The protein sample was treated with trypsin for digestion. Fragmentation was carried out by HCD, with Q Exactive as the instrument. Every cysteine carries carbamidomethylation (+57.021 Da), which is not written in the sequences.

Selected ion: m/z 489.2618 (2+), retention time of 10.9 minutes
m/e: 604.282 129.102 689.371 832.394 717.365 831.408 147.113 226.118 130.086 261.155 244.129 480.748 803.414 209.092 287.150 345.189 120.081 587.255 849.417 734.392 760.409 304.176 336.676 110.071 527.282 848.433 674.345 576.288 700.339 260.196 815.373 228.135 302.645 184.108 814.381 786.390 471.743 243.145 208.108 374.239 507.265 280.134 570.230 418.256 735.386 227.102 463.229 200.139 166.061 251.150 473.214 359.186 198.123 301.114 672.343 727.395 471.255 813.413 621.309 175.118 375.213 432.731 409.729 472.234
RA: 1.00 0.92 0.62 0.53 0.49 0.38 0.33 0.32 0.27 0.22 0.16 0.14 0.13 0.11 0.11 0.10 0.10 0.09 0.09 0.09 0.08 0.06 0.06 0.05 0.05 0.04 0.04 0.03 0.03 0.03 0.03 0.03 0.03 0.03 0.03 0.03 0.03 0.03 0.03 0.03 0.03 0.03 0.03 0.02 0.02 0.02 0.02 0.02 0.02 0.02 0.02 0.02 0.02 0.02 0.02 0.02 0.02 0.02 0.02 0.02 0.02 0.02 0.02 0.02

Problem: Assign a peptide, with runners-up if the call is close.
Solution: FRADNLNK
Reliability: 99%
Other possibilities: none found

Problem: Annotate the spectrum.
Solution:
ion	m/z
y(1)	147.11
y(2)	261.16
y(3)	374.24
y(6)	674.35
b(2)	304.18
b(3)	375.21
b(5)	604.28
b(5)^2	302.65
b(6)	717.37
b(6)^2	359.19
b(7)	831.41
y(1)-18	129.10
y(1)-17	130.09
y(2)-18	243.15
y(2)-17	244.13
y(4)-17	471.26
b(2)-17	287.15
b(4)-18	472.23
b(4)-17	473.21
b(5)-17	587.26
b(6)-17	700.34
b(7)-17	814.38
a(5)	576.29
a(6)	689.37
a(7)	803.41
parent-17^2	480.75
int NL-28	200.14
int NL	228.14
int ADN	301.11
F immonium	120.08

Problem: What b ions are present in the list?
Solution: b2, b3, b5, b6 and b7.

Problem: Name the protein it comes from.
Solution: Serine--tRNA ligase, cytoplasmic (SARS1, P49591), residues 48 to 55.

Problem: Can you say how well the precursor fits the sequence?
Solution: m/z calculated: 489.2618. Resulting error: 0.0 ppm.